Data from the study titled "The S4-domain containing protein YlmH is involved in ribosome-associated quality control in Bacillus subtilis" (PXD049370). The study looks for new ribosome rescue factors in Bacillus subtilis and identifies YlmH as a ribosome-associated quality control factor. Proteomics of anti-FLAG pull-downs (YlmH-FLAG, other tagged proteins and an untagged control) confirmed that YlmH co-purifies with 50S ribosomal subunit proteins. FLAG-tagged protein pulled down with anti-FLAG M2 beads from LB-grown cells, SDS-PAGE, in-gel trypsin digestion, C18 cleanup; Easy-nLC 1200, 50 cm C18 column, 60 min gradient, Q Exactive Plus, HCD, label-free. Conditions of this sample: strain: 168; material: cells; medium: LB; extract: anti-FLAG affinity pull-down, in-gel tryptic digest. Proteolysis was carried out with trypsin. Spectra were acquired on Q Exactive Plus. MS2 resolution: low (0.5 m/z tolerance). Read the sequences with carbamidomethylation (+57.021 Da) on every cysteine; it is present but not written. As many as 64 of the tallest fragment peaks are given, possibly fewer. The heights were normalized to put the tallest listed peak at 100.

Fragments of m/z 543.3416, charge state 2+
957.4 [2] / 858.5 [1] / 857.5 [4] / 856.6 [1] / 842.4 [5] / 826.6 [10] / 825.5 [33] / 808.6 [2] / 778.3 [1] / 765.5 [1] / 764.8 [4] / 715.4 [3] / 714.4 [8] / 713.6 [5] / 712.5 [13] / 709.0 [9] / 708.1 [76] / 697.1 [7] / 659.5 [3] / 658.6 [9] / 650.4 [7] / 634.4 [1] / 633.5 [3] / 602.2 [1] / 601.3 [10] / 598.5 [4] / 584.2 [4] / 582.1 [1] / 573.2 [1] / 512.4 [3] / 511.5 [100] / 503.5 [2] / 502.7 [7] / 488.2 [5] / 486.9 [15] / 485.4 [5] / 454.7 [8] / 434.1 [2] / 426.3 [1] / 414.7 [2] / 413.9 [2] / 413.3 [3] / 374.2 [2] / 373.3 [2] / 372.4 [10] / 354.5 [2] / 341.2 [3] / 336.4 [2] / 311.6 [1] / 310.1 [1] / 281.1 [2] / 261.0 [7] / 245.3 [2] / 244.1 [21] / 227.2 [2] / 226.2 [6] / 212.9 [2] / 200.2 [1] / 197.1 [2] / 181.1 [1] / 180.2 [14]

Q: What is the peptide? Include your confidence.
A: LM(ox)INLLKPK
Assignment confidence: firm
Other possibilities: none

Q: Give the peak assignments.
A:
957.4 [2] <n/a> / 858.5 [1] <n/a> / 857.5 [4] <n/a> / 856.6 [1] <n/a> / 842.4 [5] <b7+> / 826.6 [10] <y7+ 13C> / 825.5 [33] <y7+> / 808.6 [2] <n/a> / 778.3 [1] <n/a> / 765.5 [1] <n/a> / 764.8 [4] <n/a> / 715.4 [3] <b6+ 13C> / 714.4 [8] <b6+> / 713.6 [5] <y6+ 13C> / 712.5 [13] <y6+> / 709.0 [9] <n/a> / 708.1 [76] <n/a> / 697.1 [7] <n/a> / 659.5 [3] <n/a> / 658.6 [9] <n/a> / 650.4 [7] <n/a> / 634.4 [1] <n/a> / 633.5 [3] <n/a> / 602.2 [1] <b5+ 13C> / 601.3 [10] <b5+> / 598.5 [4] <y5+> / 584.2 [4] <b5-NH3+> / 582.1 [1] <n/a> / 573.2 [1] <n/a> / 512.4 [3] <n/a> / 511.5 [100] <n/a> / 503.5 [2] <n/a> / 502.7 [7] <n/a> / 488.2 [5] <b4+> / 486.9 [15] <y8++> / 485.4 [5] <y4+> / 454.7 [8] <n/a> / 434.1 [2] <n/a> / 426.3 [1] <n/a> / 414.7 [2] <n/a> / 413.9 [2] <n/a> / 413.3 [3] <n/a> / 374.2 [2] <n/a> / 373.3 [2] <y3+ 13C> / 372.4 [10] <y3+> / 354.5 [2] <n/a> / 341.2 [3] <n/a> / 336.4 [2] <n/a> / 311.6 [1] <n/a> / 310.1 [1] <n/a> / 281.1 [2] <n/a> / 261.0 [7] <b2+> / 245.3 [2] <n/a> / 244.1 [21] <y2+> / 227.2 [2] <n/a> / 226.2 [6] <y2-H2O+> / 212.9 [2] <n/a> / 200.2 [1] <n/a> / 197.1 [2] <n/a> / 181.1 [1] <n/a> / 180.2 [14] <n/a>

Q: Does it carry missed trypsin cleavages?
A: None were missed.

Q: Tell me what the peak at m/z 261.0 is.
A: m/z 261.0 is b2+: the first 2 residues (LM), charge 1+.

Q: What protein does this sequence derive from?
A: Ribonuclease J2 (rnjB, O31760), residues 376 to 384.

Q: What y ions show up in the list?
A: y2, y3, y4, y5, y6, y7 and y8.